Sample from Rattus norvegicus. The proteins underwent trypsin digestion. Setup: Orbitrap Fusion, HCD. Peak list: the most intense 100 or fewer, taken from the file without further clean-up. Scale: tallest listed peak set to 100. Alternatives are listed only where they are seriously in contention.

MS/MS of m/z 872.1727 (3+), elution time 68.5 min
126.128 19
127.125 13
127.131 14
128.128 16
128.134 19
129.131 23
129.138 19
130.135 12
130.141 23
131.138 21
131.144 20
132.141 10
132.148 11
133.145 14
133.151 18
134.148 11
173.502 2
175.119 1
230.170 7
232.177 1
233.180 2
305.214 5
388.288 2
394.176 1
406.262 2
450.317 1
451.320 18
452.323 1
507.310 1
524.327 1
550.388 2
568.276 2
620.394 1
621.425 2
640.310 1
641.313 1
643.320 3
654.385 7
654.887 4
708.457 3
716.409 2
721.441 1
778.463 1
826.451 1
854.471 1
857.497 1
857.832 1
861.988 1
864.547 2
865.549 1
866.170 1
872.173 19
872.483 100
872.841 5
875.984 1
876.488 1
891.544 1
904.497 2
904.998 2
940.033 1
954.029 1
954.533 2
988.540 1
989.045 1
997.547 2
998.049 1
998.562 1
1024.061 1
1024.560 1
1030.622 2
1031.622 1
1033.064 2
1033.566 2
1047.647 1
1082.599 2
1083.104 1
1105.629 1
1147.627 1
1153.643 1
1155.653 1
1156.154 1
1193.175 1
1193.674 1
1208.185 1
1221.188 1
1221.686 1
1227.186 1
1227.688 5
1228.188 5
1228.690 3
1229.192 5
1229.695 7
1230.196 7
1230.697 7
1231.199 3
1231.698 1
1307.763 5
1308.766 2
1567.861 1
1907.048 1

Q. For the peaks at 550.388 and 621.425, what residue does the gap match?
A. The gap is 71.037, which matches alanine (A), residue mass 71.037.

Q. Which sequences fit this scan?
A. {"[+304.2071]-TTLTGLRPGTEYGVGVSAVK[+304.2071]": "very high, 99%"}

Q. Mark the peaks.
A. 130.141 = tag reporter; 129.131 = tag reporter; 131.138 = tag reporter; 131.144 = tag reporter; 128.134 = tag reporter; 126.128 = tag reporter; 129.138 = tag reporter; 872.173 = precursor³⁺; 451.320 = y1; 133.151 = tag reporter; 128.128 = tag reporter; 133.145 = tag reporter; 127.131 = tag reporter; 127.125 = tag reporter; 130.135 = tag reporter; 132.148 = tag reporter; 134.148 = tag reporter; 132.141 = tag reporter; 305.214 = intact tag; 1307.763 = precursor²⁺; 708.457 = y4; 550.388 = y2; 406.262 = b1; 997.547 = b17²⁺; 1030.622 = b7-NH3; 904.497 = b15²⁺; 864.547 = y6; 1082.599 = b19²⁺; 621.425 = y3; 1033.064 = b18²⁺; 716.409 = b11²⁺; 904.998 = b15²⁺ iso1; 954.533 = b16²⁺ iso1; 1033.566 = b18²⁺ iso1; 1083.104 = b19²⁺ iso1; 524.327 = b7²⁺; 998.049 = b17²⁺ iso1; 721.441 = b4; 507.310 = b2; 954.029 = b16²⁺; 876.488 = b14²⁺ iso1; 620.394 = b3; 826.451 = b13²⁺; 1047.647 = b7; 866.170 = precursor-H2O³⁺; 891.544 = b6; 988.540 = b17-H2O²⁺; 1567.861 = y13; 452.323 = y1 iso1; 1024.560 = b18-H2O²⁺ iso1; 1031.622 = b7-NH3 iso1; 1024.061 = b18-H2O²⁺; 865.549 = y6 iso1; 875.984 = b14²⁺; 989.045 = b17-H2O²⁺ iso1; 1907.048 = b16; 778.463 = b5

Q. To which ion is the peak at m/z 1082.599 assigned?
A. m/z 1082.599 is due to b19²⁺, that is, the first 19 residues (TTLTGLRPGTEYGVGVSAV), charge 2+.